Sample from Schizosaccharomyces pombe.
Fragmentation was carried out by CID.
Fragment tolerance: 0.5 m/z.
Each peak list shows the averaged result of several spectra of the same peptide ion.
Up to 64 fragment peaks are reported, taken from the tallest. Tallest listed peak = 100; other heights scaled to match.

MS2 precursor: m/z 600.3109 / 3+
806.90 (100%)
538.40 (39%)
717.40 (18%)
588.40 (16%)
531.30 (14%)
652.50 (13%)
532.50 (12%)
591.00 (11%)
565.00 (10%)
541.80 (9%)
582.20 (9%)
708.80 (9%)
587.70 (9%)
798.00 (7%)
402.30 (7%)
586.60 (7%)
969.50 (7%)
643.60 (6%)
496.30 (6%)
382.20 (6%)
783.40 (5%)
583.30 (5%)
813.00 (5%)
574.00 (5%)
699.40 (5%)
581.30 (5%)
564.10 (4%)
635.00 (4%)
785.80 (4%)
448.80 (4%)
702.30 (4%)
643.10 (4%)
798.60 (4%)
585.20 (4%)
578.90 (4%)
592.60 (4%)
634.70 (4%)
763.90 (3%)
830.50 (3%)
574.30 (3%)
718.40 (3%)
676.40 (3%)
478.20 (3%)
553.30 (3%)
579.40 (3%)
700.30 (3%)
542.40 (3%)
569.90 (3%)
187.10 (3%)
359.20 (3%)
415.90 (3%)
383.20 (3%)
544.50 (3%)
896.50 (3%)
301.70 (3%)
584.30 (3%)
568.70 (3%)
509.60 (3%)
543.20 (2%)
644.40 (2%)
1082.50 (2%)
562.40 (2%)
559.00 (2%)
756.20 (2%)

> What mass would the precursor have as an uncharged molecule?
1797.911 Da; that is (m/z − 1.00728) times 3.

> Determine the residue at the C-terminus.
Arginine [R].

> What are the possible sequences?
SVPVLSQEEIDAENLR
Confidence: very strong
Lower-ranked matches: -

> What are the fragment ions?
187.10 (b2) | 301.70 (y5++) | 359.20 (y6++) | 402.30 (y3) | 496.30 (b5) | 531.30 (y4) | 541.80 (b10++) | 652.50 (y11++) | 708.80 (y12++) | 717.40 (y6) | 718.40 (y6 13C) | 806.90 (y14++) | 813.00 (b15++) | 830.50 (y7) | 969.50 (b9) | 1082.50 (b10)

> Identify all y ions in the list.
y3, y4, y5, y6, y7, y11, y12 and y14.